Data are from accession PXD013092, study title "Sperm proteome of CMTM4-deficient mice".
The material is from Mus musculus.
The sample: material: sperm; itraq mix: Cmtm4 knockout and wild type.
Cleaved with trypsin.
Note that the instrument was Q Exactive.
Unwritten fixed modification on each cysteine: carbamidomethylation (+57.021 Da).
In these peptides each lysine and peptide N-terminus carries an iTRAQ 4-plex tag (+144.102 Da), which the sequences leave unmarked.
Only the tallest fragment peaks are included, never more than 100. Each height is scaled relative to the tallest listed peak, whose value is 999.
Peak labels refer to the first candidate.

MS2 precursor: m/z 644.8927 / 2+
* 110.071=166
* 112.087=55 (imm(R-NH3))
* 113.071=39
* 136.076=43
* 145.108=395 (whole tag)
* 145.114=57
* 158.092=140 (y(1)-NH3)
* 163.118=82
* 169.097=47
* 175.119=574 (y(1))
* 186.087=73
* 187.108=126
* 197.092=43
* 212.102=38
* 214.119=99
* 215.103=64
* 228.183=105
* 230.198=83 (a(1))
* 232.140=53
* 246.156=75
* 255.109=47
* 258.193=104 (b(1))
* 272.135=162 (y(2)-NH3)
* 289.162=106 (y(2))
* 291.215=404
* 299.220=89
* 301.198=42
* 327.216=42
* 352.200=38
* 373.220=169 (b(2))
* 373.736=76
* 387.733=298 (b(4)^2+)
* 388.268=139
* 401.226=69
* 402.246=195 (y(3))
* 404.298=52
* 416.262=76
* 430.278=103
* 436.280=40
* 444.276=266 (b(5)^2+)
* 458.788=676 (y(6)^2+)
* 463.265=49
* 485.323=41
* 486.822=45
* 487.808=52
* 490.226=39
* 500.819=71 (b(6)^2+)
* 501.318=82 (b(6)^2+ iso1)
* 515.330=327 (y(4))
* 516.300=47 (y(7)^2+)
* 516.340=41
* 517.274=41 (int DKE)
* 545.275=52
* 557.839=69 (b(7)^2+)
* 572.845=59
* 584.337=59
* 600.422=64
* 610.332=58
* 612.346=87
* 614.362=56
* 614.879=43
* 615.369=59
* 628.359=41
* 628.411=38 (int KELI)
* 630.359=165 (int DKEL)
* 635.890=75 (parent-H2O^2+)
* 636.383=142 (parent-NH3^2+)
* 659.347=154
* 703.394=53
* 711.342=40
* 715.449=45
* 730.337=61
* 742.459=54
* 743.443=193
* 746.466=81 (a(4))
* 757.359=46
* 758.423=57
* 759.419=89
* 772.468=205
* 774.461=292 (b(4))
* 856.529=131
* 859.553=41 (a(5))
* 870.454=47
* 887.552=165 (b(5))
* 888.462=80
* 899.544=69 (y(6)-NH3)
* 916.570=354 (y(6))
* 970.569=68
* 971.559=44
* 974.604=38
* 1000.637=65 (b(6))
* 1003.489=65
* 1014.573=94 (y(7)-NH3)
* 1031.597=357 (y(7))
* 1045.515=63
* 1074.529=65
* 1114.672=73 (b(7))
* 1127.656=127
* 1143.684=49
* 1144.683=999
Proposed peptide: IDKELINR
Certainty: near certain
Elemental formula: C51[13C]6H101N15[15N]2O16; Precursor mass error: -3.5 ppm; Explained intensity: 50%; Cleavages seen: 6 of 7; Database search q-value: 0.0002; Source protein: Tryptophan--tRNA ligase, cytoplasmic (Wars1, P32921); Location: 116-123; Order taken from the database: K3-E4